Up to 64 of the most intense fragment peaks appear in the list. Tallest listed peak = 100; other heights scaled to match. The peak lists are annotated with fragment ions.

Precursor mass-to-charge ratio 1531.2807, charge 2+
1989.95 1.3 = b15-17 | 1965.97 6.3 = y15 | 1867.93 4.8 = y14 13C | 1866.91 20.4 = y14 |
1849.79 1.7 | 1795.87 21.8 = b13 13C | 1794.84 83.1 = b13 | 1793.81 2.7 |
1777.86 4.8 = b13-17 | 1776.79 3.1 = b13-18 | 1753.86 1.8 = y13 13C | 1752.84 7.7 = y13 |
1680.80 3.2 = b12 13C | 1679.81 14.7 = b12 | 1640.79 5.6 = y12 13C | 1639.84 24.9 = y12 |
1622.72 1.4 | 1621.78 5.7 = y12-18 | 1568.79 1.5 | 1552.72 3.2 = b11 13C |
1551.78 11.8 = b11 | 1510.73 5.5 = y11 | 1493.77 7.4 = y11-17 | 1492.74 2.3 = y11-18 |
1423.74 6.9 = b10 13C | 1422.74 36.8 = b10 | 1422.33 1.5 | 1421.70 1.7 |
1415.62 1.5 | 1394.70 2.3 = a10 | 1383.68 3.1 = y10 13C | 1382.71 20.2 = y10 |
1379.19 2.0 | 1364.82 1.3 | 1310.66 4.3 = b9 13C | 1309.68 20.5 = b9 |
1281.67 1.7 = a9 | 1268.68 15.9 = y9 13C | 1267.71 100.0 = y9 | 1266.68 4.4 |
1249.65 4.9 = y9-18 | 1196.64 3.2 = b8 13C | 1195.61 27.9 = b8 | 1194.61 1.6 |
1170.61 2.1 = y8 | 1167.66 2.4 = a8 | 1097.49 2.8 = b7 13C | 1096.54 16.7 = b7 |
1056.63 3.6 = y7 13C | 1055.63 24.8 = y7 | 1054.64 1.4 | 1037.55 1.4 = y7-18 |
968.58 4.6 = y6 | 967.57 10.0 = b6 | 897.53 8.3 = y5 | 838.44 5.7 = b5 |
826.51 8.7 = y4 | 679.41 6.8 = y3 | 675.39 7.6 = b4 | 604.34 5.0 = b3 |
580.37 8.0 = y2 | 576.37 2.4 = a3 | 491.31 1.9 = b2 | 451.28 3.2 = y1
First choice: [TMTpro]-EGIAYEEVNIEQDPDSAAFVEK[TMTpro]
Match confidence: 99%
Molecular formula: C123[13C]14H211N27[15N]4O47
Calculated mass: 3060.5425 Da
Mass error: +1.4 ppm
Bonds covered: 20 of 21
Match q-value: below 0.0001
Source protein: Putative GLUTAREDOXIN PROTEIN (KY5_5307c, A0A291QFV6)
Precursor neutral mass: 3060.547 Da
Order not shown by the fragments: E1-G2

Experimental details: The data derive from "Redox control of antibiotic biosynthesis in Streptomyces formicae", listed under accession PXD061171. The origin of the sample is Streptomyces formicae. Conditions of this sample: material: whole-cell biomass; medium: SFM agar; time: 5 days growth. The protease used was trypsin. Measured on Orbitrap Eclipse (CID). Low-resolution MS/MS; allow 0.5 m/z on fragment masses.